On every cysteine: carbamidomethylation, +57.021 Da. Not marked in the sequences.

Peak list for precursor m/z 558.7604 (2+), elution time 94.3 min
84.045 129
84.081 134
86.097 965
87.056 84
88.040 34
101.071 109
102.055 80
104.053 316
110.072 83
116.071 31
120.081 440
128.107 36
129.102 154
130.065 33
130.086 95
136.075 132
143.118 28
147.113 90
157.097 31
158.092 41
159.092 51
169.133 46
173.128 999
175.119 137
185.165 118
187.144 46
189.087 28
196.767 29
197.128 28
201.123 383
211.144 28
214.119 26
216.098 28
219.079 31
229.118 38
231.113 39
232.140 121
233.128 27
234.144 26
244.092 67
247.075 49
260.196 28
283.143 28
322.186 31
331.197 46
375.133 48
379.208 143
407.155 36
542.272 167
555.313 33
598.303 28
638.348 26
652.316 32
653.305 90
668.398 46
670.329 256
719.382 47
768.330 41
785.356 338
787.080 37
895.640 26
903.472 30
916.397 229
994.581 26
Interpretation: SLMDQYFGR - high
Elemental formula: C49H73N13O15S
Calculated mass: 1115.5070 Da
Error: -0.7 ppm
Share of listed intensity explained: 74%
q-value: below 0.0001
Protein match: Eukaryotic translation initiation factor 4 gamma 2 (eif4g2b, A0A8C4NTB9)
Taxon: Dicentrarchus labrax
Neutral mass: 1115.506 Da
Order not fixed by the main ion series: S1-L2
Fragment annotation: a2 (173.128), imm(L/I) (86.097), imm(F) (120.081), b2 (201.123), y6 (785.356), imm(M) (104.053), y5 (670.329), y7 (916.397), y4 (542.272), y3 (379.208), y1 (175.119), imm(Y) (136.075), imm(Q-NH3) (84.045), y2 (232.140), imm(Q) (101.071), y5-NH3 (653.305), DQ internal (244.092), MD internal (247.075), MDQ internal (375.133), y6-NH3 (768.330), y1-NH3 (158.092), DQY internal (407.155), imm(D) (88.040), MD-CO internal (219.079), DQ-CO internal (216.098)

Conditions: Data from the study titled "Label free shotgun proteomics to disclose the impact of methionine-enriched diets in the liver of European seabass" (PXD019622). The sample originates from Dicentrarchus labrax. Sample conditions: material: liver; time: 85 days of feeding. Proteins were digested with trypsin. Instrument = Q Exactive.